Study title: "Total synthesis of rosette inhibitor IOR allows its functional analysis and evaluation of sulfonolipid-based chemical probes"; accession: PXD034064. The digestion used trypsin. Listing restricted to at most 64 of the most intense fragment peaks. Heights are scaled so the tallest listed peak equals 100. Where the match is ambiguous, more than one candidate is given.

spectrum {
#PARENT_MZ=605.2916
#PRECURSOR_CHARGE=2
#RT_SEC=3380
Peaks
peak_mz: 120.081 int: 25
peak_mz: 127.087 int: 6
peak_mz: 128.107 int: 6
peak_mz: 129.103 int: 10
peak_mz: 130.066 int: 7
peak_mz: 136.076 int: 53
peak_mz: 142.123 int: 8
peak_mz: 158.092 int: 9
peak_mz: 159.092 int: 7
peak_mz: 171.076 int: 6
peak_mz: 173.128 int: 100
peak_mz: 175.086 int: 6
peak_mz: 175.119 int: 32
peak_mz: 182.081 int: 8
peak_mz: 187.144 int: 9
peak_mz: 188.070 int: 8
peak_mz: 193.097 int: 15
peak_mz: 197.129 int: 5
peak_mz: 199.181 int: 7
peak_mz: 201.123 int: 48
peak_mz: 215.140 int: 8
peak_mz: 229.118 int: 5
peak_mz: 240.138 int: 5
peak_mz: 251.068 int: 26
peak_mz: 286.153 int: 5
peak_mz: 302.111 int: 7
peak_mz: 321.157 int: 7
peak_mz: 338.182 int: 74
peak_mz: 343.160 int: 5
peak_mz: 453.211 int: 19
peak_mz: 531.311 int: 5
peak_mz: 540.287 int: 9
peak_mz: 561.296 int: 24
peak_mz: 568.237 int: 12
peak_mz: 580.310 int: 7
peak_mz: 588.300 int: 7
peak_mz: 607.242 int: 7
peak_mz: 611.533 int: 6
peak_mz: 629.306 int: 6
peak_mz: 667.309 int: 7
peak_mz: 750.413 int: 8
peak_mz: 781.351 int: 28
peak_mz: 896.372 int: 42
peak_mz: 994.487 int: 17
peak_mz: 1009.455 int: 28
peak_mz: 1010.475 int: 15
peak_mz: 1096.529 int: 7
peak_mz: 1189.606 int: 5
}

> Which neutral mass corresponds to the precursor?
It comes to 1208.569 Da, via (m/z − 1.00728) × 2.

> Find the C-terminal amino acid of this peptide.
R, that is, arginine.

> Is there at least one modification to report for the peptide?
Negative.

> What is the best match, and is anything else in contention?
{"SLIDNVDDYR": "high"}

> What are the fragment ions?
136.076,immonium Y
158.092,y1-NH3
173.128,a2
175.119,y1
201.123,b2
229.118,ID internal
321.157,y2-NH3
338.182,y2
343.160,IDN internal
453.211,y3
568.237,y4
667.309,y5
781.351,y6
896.372,y7
1009.455,y8

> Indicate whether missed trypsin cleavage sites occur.
No site was missed.

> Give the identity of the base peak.
That's a2 at m/z 173.128, in other words the first 2 residues (SL), charge 1+, minus CO.

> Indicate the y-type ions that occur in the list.
y1, y2, y3, y4, y5, y6, y7 and y8.

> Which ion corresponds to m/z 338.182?
The peak at m/z 338.182 is y2: the last 2 residues (YR), charge 1+.